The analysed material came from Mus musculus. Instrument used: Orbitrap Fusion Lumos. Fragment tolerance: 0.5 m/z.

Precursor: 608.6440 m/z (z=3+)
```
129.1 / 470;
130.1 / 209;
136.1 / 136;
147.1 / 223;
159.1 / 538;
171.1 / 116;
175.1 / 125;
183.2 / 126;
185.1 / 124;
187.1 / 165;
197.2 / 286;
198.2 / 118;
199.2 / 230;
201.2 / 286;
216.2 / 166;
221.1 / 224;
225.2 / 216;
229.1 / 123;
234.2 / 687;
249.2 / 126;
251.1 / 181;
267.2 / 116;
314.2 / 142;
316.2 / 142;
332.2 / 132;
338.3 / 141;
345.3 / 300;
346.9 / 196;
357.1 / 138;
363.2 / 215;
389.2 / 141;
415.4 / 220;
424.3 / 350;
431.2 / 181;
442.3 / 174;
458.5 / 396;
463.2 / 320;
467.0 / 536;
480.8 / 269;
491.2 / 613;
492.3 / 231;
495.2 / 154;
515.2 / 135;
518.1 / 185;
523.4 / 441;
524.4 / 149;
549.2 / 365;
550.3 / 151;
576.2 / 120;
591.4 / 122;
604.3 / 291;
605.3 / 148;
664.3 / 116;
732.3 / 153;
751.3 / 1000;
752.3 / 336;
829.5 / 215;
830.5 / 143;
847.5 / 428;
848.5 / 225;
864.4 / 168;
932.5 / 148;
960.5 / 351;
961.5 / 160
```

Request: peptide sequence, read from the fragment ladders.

Converting the precursor at m/z 608.6440 (3+) to neutral mass gives 1822.910 Da.

The y ions, taken from the C-terminus, build up from water plus a proton (19.018):
y1 147.1: +128.1 = K/Q
y2 234.2: +87.1 = S
y3 363.2: +129.0 = E
y4 549.2: +186.0 = W
y5 664.3: +115.1 = D
y6 751.3: +87.0 = S
y7 864.4: +113.1 = L/I
Final y -> MH+: 959.5 = a gap, left open

b series, read from the N-terminus, beginning at a proton (1.007):
b2 225.2: +224.2 = a gap that fits H + S (order open)
b4 491.2: +266.0 = a gap that fits C + Y, or E + H (order open)
b5 604.3: +113.1 = L/I
b6 732.3: +128.0 = K/Q
b7 847.5: +115.2 = D
b8 960.5: +113.0 = L/I

Combined: [gap 224.2][gap 266.0]L(K/Q)DLLSDWES(K/Q). These steps give only the mass of each gap. Read L as L or I.

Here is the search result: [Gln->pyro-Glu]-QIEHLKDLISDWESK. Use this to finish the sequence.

224.2: [Gln->pyro-Glu]-QI, 224.116 by calculation
266.0: EH, 266.102 by calculation
The whole peptide comes to 1822.910 Da, against 1822.910 measured.

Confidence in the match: near certain, 99%
Annotated peaks: y6 at 751.3, y2 at 234.2, b4 at 491.2, immonium W at 159.1, y1-H2O at 129.1, b7 at 847.5, y4 at 549.2, b8 at 960.5, b7^2+ at 424.3, y6 isotope at 752.3, b5 at 604.3, a2 at 197.2, b4 isotope at 492.3, b7 isotope at 848.5, y1 at 147.1, b2 at 225.2, y3 at 363.2, y7 at 864.4, b8 isotope at 961.5, b6 at 732.3, y4 isotope at 550.3, b5 isotope at 605.3, y5 at 664.3